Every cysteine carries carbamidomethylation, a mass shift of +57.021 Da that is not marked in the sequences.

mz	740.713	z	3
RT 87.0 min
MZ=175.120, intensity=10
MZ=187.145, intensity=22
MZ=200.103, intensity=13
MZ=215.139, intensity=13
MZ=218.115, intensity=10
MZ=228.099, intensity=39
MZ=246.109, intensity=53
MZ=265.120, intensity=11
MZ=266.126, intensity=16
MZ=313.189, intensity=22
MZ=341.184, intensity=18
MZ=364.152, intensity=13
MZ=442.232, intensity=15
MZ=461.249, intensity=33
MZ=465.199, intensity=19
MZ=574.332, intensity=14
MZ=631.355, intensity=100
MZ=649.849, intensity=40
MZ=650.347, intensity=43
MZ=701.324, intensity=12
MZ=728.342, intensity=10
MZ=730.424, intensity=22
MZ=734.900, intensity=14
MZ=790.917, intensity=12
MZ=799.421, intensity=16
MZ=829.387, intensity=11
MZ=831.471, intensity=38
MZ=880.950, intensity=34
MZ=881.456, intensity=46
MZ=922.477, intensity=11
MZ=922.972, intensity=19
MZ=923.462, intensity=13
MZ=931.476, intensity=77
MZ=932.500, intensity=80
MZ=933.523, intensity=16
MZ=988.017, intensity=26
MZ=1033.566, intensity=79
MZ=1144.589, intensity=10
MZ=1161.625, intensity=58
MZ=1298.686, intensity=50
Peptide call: SGTLTYEAVHQTTTVGLGQTR 99%
Mods: none
Molecular formula: C94H154N28O34
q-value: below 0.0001
Neutral mass: 2219.117 Da
Order taken from the database: S1-T3, A8-V9, G18-T20
Labelled peaks: y1 = 175.120; internal TL-28 = 187.145; internal TL = 215.139; a3 = 218.115; b3-18 = 228.099; b3 = 246.109; internal TY = 265.120; internal HQ = 266.126; b4-18 = 341.184; internal YEA = 364.152; b5-18 = 442.232; y4 = 461.249; internal TYEA = 465.199; y5 = 574.332; y6 = 631.355; y12^2 = 649.849; y12^2 isotope = 650.347; y7 = 730.424; y14^2 = 734.900; y15^2 = 799.421; y8 = 831.471; y16^2 = 880.950; y16^2 isotope = 881.456; y17-18^2 = 922.477; y17-17^2 = 922.972; y17^2 = 931.476; y18^2 = 988.017; y10 = 1033.566; y11 = 1161.625; y12 = 1298.686

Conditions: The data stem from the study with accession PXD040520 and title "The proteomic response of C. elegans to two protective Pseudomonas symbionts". The sample originates from Caenorhabditis elegans. Recorded for this sample: material: whole body; genotype: wild type; treatment: Escherichia coli OP50 (control); time: 12 h post L4 (young adult); medium: peptone-free medium plates. Proteolysis: trypsin. Mass spectrometer Orbitrap Fusion Lumos, fragmentation HCD.